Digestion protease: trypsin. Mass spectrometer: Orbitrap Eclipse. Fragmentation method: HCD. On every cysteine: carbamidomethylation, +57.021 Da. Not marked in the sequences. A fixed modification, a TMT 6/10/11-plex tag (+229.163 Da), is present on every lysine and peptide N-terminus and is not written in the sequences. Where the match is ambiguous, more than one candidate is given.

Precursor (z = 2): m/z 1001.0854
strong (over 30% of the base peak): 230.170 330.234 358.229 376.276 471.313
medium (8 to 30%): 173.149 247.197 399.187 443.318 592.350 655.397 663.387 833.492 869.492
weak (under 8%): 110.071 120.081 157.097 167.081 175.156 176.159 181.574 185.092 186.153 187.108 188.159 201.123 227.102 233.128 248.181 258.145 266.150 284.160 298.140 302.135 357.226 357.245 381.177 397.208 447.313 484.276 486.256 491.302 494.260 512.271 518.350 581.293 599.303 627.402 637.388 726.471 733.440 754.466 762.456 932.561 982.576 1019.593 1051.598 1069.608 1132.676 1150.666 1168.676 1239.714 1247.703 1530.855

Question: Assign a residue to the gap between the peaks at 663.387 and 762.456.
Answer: Difference 99.069, in line with valine (V) (residue mass 99.068).

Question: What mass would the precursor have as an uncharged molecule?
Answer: Take the m/z, subtract 1.00728, multiply what remains by 2, and you get 2000.156 Da.

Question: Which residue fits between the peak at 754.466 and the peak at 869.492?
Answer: The residue matching the gap of 115.026 is aspartate (D), residue mass 115.027.

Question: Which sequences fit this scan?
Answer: QLPSVDISVAVATDK - 99%

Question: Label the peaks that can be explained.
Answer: 376.28: y1 +K, 491.30: y2 +D, 592.35: y3 +T, 663.39: y4 +A, 762.46: y5 +V, 833.49: y6 +A, 932.56: y7 +V, 1019.59: y8 +S, 1132.68: y9 +I, 1247.70: y10 +D, 1530.86: y13 +PSV, 358.23: b1 +Q, 471.31: b2 +L, 655.40: b4 +PS, 754.47: b5 +V, 869.49: b6 +D, 982.58: b7 +I, 1069.61: b8 +S, 1168.68: b9 +V, 1239.71: b10 +A, 637.39: b4-H2O, 1051.60: b8-H2O, 1150.67: b9-H2O, 330.23: a1, 443.32: a2, 627.40: a4, 726.47: a5, 157.10: int PS-CO, 167.08: int PS-H2O, 185.09: int PS, 187.11: int SV, 201.12: int IS, 258.15: int SVA, 266.15: int PSV-H2O, 284.16: int PSV, 302.14: int SVD, 399.19: int PSVD, 512.27: int PSVDI, 599.30: int PSVDIS, 230.17: whole tag

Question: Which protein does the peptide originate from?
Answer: Pyruvate dehydrogenase protein X component, mitochondrial (Pdhx, Q8BKZ9), residues 357 to 371.

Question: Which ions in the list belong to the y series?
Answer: y1, y2, y3, y4, y5, y6, y7, y8, y9, y10 and y13.

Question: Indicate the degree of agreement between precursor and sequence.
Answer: The calculated value is m/z 1001.0853, and the resulting error is +0.1 ppm.

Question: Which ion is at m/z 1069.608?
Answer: The signal at m/z 1069.608 is annotated b8: the first 8 residues (QLPSVDIS), charge 1+.